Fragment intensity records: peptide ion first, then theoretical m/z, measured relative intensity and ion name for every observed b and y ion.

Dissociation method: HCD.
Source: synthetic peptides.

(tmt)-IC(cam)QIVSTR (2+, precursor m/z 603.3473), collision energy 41
175.1190 | 68% "y1"; 276.1666 | 10% "y2"; 343.2543 | 28% "b1"; 363.1987 | 16% "y3"; 462.2671 | 12% "y4"; 503.2849 | 35% "b2"; 575.3511 | 9% "y5"; 631.3435 | 100% "b3"; 703.4097 | 11% "y6"; 744.4276 | 48% "b4";
843.4960 | 17% "b5"; 863.4404 | 43% "y7"; 930.5280 | 7% "b6"

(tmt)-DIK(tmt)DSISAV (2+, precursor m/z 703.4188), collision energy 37
118.0863 | 2% "y1"; 189.1234 | 3% "y2"; 276.1554 | 1% "y3"; 345.1971 | 19% "b1"; 458.2812 | 6% "b2"; 465.7867 | 100% "b4 2+"; 509.3027 | 55% "b5 2+"; 565.8447 | 34% "b6 2+"; 609.3607 | 62% "b7 2+"; 644.8793 | 31% "b8 2+";
815.5391 | 1% "b3"; 930.5660 | 3% "b4"; 948.5563 | 5% "y7"; 1017.5981 | 4% "b5"; 1061.6404 | 8% "y8"

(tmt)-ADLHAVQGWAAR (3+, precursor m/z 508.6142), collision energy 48
175.1190 | 13% "y1"; 246.1561 | 2% "y2"; 301.2073 | 6% "b1"; 317.1932 | 3% "y3"; 333.6923 | 11% "b4 2+"; 369.2108 | 2% "b5 2+"; 416.2343 | 100% "b2"; 503.2725 | 1% "y4"; 529.3184 | 46% "b3"; 560.2939 | 5% "y5";
666.3773 | 2% "b4"; 688.3525 | 3% "y6"; 787.4210 | 2% "y7"; 858.4581 | 2% "y8"

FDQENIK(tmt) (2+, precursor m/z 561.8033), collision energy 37
263.1026 | 10% "b2"; 376.2757 | 100% "y1"; 391.1612 | 9% "b3"; 489.3598 | 31% "y2"; 520.2038 | 3% "b4"; 603.4027 | 44% "y3"; 732.4453 | 26% "y4"; 860.5039 | 4% "y5"; 975.5308 | 2% "y6"

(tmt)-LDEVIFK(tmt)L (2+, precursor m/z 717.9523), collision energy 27
343.2543 | 80% "b1"; 458.2812 | 86% "b2"; 489.3598 | 24% "y2"; 587.3238 | 27% "b3"; 636.4282 | 41% "y3"; 652.4049 | 100% "b7 2+"; 686.3922 | 45% "b4"; 749.5123 | 48% "y4"; 799.4763 | 33% "b5"; 848.5807 | 24% "y5";
946.5447 | 15% "b6"; 977.6233 | 55% "y6"; 1092.6503 | 32% "y7"

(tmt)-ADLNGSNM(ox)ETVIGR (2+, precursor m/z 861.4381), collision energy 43
175.1190 | 35% "y1"; 232.1404 | 14% "y2"; 301.2073 | 24% "b1"; 345.2245 | 9% "y3"; 416.2343 | 100% "b2"; 444.2929 | 13% "y4"; 529.3184 | 17% "b3"; 545.3406 | 22% "y5"; 643.3613 | 21% "b4"; 674.3832 | 9% "y6";
700.3827 | 17% "b5"; 787.4147 | 15% "b6"; 901.4577 | 17% "b7"

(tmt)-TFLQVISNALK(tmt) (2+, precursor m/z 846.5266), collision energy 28
331.2179 | 45% "b1"; 376.2757 | 72% "y1"; 478.2863 | 46% "b2"; 489.3598 | 32% "y2"; 560.3969 | 24% "y3"; 591.3704 | 64% "b3"; 674.4398 | 30% "y4"; 719.4290 | 88% "b4"; 761.4719 | 100% "y5"; 818.4974 | 93% "b5";
874.5559 | 99% "y6"; 931.5814 | 72% "b6"; 973.6243 | 61% "y7"; 1018.6135 | 23% "b7"; 1101.6830 | 60% "y8"; 1132.6564 | 17% "b8"; 1203.6935 | 33% "b9"; 1214.7670 | 34% "y9"; 1316.7776 | 37% "b10"; 1361.8354 | 36% "y10"

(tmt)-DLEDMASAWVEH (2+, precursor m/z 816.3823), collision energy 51
156.0768 | 62% "y1"; 285.1194 | 3% "y2"; 345.1971 | 43% "b1"; 458.2812 | 14% "b2"; 587.3238 | 18% "b3"; 702.3508 | 100% "b4"; 833.3912 | 22% "b5"; 904.4283 | 12% "b6"; 991.4604 | 5% "b7"

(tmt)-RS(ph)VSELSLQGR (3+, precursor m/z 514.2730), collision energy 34
175.1190 | 32% "y1"; 193.6393 | 23% "b1 2+"; 232.1404 | 25% "y2"; 277.1385 | 99% "b2 2+"; 326.6727 | 7% "b3 2+"; 337.2032 | 2% "y6 2+"; 360.1990 | 31% "y3"; 370.1887 | 16% "b4 2+"; 386.2713 | 4% "b1"; 434.7100 | 44% "b5 2+";
473.2831 | 33% "y4"; 491.2520 | 21% "b6 2+"; 534.7681 | 10% "b7 2+"; 560.3151 | 100% "y5"; 673.3992 | 62% "y6"; 802.4418 | 30% "y7"; 868.4127 | 3% "b5"; 889.4738 | 36% "y8"; 988.5422 | 23% "y9"

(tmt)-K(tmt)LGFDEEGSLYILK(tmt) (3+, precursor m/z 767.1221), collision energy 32
294.2177 | 4% "b1 2+"; 301.7256 | 1% "y3 2+"; 350.7597 | 3% "b2 2+"; 376.2757 | 48% "y1"; 379.2704 | 4% "b3 2+"; 452.8047 | 6% "b4 2+"; 489.3598 | 84% "y2"; 510.3181 | 87% "b5 2+"; 574.8394 | 23% "b6 2+"; 587.4281 | 5% "b1";
602.4438 | 61% "y3"; 639.3607 | 43% "b7 2+"; 667.8715 | 33% "b8 2+"; 700.5121 | 2% "b2"; 711.3875 | 100% "b9 2+"; 765.5072 | 69% "y4"; 767.9295 | 93% "b10 2+"; 849.4612 | 74% "b11 2+"; 878.5912 | 17% "y5"; 904.6021 | 2% "b4";
906.0032 | 35% "b12 2+"; 962.5452 | 12% "b13 2+"; 965.6233 | 8% "y6"; 1019.6290 | 6% "b5"; 1022.6448 | 18% "y7"; 1148.6716 | 3% "b6"; 1151.6874 | 6% "y8"; 1277.7142 | 4% "b7"; 1280.7300 | 13% "y9"; 1334.7356 | 4% "b8";
1395.7568 | 2% "y10"; 1421.7677 | 6% "b9"; 1534.8517 | 4% "b10"; 1542.8253 | 1% "y11"; 1599.8468 | 1% "y12"; 1697.9150 | 2% "b11"; 1712.9308 | 2% "y13"

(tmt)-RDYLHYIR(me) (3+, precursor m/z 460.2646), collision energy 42
189.1346 | 99% "y1"; 193.6393 | 21% "b1 2+"; 251.1528 | 100% "b2 2+"; 301.6741 | 34% "y4 2+"; 302.2187 | 31% "y2"; 332.6844 | 16% "b3 2+"; 386.2713 | 8% "b1"; 389.2265 | 12% "b4 2+"; 457.7559 | 43% "b5 2+"; 465.2820 | 100% "y3";
501.2982 | 15% "b2"; 539.2876 | 5% "b6 2+"; 602.3409 | 44% "y4"; 664.3616 | 11% "b3"; 715.4250 | 8% "y5"; 777.4457 | 19% "b4"; 878.4883 | 6% "y6"; 914.5046 | 4% "b5"; 993.5153 | 2% "y7"